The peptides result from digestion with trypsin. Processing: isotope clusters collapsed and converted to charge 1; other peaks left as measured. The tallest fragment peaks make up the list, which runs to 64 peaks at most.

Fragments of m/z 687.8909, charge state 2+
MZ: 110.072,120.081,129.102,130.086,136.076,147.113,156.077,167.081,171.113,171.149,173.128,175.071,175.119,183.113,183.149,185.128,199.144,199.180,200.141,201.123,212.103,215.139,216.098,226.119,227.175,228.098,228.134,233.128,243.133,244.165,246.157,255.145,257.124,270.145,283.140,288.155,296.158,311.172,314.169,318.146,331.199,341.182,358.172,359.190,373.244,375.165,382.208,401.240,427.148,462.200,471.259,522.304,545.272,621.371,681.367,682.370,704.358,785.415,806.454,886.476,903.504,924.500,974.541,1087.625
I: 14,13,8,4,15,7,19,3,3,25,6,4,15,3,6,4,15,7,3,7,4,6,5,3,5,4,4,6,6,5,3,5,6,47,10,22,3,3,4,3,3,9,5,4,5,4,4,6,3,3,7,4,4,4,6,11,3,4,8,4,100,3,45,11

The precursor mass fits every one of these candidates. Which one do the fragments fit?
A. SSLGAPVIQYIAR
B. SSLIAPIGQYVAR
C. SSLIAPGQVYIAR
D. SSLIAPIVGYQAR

SSLIAPGQVYIAR, choice C.

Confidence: 0.99
Fragment matches:
903.50: y8
270.15: b3-H2O
974.54: y9
288.16: b3
175.12: y1
136.08: immonium Y
1087.63: y10
283.14: internal PGQ
806.45: y7
199.18: internal LI-CO
201.12: internal SL
401.24: b4
173.13: internal SL-CO
373.24: a4
227.18: internal LI
522.30: y4
185.13: internal IA
545.27: internal PGQVY
175.07: b2
621.37: y5
382.21: internal PGQV
886.48: y8-NH3
228.13: internal QV
200.14: internal QV-CO
246.16: y2
226.12: internal APG
183.11: internal SL-H2O